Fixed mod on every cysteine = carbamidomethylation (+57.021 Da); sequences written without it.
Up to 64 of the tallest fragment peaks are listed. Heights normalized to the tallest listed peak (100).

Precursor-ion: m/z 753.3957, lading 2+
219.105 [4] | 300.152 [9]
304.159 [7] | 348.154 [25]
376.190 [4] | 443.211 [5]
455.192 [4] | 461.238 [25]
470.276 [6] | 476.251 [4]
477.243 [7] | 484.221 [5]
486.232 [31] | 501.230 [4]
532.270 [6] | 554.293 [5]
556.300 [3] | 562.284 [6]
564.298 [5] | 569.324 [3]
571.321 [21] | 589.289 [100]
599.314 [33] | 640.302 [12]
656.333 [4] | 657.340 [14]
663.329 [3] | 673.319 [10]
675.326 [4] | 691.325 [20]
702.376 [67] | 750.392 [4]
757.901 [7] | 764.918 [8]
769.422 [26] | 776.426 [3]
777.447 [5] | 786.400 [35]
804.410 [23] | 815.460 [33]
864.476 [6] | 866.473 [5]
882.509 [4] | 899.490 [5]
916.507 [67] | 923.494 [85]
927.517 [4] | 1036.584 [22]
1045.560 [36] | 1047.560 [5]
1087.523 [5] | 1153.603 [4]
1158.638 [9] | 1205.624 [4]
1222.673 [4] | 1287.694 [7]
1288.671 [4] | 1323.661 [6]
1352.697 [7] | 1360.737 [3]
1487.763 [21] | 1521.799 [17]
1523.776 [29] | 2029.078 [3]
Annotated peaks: y2 +ER (304.159), y4 +DI (532.270), y5 +G (589.289), y6 +L (702.376), y7 +I (815.460), y8 +T (916.507), y9 +E (1045.560), y10 +L (1158.638), b3 +FAE (348.154), b4 +L (461.238), b6 +ET (691.325), b7 +I (804.410), b6-H2O (673.319), b7-H2O (786.400), b8-H2O (899.490), a6 (663.329), int AELE (443.211)
What it could be:
  FAELETILGDIER, confident, 99%
Calculated mass: 1504.7773 Da | Matched intensity: 50% | Backbone bonds with an ion: 8 of 12 | Protein: Crooked neck-like protein 1 (Crnkl1, P63154) | Residues: 485-497 | Measured neutral mass: 1504.777 Da | Order taken from the database: F1-E3, D10-I11, E12-R13

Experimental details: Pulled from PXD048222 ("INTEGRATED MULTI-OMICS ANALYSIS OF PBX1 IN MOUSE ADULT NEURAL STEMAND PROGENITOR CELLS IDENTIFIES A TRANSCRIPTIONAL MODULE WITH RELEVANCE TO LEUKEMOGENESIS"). The sample derives from Mus musculus. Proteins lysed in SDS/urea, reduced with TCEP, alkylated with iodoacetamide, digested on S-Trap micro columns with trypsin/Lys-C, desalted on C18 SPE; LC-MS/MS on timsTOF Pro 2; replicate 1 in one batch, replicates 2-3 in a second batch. Proteins were subjected to digestion with trypsin. Instrument for these spectra: timsTOF Pro 2. Charge deconvolution was applied to those fragments whose charge was readable.